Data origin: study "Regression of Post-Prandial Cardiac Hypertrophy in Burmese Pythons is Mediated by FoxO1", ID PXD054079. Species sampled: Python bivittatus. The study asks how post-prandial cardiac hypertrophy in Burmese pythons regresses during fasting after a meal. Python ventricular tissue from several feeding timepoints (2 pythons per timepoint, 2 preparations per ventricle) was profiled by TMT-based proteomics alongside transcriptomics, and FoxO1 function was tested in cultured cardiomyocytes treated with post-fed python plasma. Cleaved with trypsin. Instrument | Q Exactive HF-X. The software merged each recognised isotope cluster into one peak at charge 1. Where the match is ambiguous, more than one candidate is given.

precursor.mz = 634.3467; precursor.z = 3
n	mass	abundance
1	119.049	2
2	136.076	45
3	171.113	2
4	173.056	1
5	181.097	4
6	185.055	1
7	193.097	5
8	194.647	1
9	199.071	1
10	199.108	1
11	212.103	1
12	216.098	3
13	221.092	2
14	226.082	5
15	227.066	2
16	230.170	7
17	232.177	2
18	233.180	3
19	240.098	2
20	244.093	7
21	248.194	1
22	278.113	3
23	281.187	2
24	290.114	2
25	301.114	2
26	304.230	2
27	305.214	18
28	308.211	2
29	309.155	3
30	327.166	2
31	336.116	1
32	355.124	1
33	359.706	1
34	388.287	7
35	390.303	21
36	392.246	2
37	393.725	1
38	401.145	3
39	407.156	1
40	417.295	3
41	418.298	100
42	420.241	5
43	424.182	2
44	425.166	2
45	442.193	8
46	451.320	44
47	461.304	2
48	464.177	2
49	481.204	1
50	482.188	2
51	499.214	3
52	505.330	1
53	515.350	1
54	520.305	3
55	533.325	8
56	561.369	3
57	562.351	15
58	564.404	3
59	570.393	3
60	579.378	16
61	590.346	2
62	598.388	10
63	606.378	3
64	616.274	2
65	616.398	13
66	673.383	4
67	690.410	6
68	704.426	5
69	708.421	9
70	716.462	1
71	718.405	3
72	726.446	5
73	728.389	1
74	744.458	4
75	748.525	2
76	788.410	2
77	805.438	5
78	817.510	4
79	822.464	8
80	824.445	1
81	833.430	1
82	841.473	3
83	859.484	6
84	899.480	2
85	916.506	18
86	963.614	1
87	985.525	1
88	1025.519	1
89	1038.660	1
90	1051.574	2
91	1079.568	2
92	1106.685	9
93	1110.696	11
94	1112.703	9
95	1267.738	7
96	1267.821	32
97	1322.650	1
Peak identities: y1 (451.320), y2 (579.378), y3 (708.421), y4 (822.464), y5 (985.525), b1 (418.298), b2 (515.350), b3 (616.398), b4 (744.458), b5 (859.484), b6 (916.506), b7 (1079.568), b9 (1322.650), y2-H2O (561.369), y2-NH3 (562.351), y3-H2O (690.410), y4-NH3 (805.438), y6-NH3 (1025.519), b3-H2O (598.388), b4-H2O (726.446), b5-H2O (841.473), b6-NH3 (899.480), a1 (390.303), a4 (716.462), a7 (1051.574), internal-PT-CO (171.113), internal-DG (173.056), internal-PT-H2O (181.097), internal-GY-CO (193.097), internal-PT (199.108), internal-QD-CO (216.098), internal-GY (221.092), internal-QD (244.093), internal-YN (278.113), internal-QDG (301.114), internal-PTQ-H2O (309.155), internal-PTQ (327.166), internal-YNE (407.156), internal-PTQD (442.193), internal-QDGY (464.177), internal-PTQDG (499.214), immonium Y (136.076), tag ion (305.214)
Best hit: [TMTpro]-IPTQDGYNEQK[TMTpro] (very strong, 99%)
Modified residues: a TMTpro tag on the N-terminus and a TMTpro tag on K11
Formula: C71[13C]14H135N17[15N]4O27
Calculated monoisotopic mass: 1900.0187 Da
Precursor mass error: -0.2 ppm
Intensity explained: 68%
Cleavages seen: 10 of 10
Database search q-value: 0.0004
Organism: Python bivittatus
Neutral mass: 1900.018 Da
Order not fixed by the main ion series: none